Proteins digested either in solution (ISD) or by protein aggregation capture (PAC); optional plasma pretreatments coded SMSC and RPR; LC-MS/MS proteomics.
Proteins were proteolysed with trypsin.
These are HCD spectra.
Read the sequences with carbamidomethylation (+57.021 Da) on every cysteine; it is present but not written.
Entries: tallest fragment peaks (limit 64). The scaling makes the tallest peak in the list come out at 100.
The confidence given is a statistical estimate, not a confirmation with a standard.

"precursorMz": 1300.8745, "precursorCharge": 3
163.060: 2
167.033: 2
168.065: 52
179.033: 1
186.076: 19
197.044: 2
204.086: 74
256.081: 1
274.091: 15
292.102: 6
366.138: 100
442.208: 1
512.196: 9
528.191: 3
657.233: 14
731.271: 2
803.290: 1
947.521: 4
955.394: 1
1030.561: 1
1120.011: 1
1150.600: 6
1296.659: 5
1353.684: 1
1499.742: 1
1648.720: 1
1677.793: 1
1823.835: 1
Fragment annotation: no ion series assigned
Ranked matches: no confident match